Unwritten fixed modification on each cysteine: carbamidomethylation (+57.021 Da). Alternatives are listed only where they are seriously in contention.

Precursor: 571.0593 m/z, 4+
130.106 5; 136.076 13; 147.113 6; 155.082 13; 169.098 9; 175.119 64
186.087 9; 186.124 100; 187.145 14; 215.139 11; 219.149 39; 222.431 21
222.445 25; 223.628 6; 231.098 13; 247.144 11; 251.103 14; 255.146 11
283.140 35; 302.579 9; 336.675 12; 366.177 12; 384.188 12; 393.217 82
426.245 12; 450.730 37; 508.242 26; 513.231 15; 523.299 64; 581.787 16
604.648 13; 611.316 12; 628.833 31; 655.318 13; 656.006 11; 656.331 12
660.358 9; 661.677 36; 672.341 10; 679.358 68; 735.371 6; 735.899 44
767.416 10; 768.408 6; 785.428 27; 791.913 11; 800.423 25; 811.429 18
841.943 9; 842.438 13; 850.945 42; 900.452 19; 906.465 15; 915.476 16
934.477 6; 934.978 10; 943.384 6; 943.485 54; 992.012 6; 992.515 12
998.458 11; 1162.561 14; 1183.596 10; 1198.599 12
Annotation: internal PG 155.082; y1 175.119; internal GQ 186.087; internal GK 186.124; internal IT-CO 187.145; internal IT 215.139; y3 2+ 223.628; internal TE 231.098; internal PGQ 283.140; y5 2+ 336.675; internal PGQT 384.188; y6 2+ 393.217; y7 2+ 450.730; y8 2+ 508.242; internal PGQTE 513.231; y10 2+ 628.833; y5-NH3 655.318; y17 3+ 661.677; y5 672.341; y11 2+ 679.358; y12 2+ 735.899; y6-H2O 767.416; y6 785.428; y13-NH3 2+ 791.913; y13 2+ 800.423; b8 811.429; y14-H2O 2+ 841.943; y14-NH3 2+ 842.438; y14 2+ 850.945; y7 900.452; y15-NH3 2+ 906.465; y16-H2O 2+ 934.477; y16-NH3 2+ 934.978; y16 2+ 943.485; y17 2+ 992.012; y17 2+ isotope 992.515; y8-NH3 998.458
Hits:
  LGKPGQTEITLKDDLPERDR (0.99)
Modified residues: none
Molecular formula: C97H165N29O34
Calculated mass: 2280.2074 Da
Precursor error: +0.3 ppm
Explained intensity: 70%
Bonds covered: 13 of 19
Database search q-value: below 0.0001
Protein: Protein TIC110, chloroplastic (KK1_005562, A0A151U0Y1)
Species: Cajanus cajan
Neutral mass: 2280.208 Da
Order not fixed by the main ion series: L1-K3, G5-Q6, L11-K12, P16-E17, R18-D19

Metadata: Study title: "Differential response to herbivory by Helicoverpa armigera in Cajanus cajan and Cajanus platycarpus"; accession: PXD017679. Taxon: Cajanus cajan. Sample details: material: leaf. Peptides were generated by digestion with trypsin. Acquired on Q Exactive HF.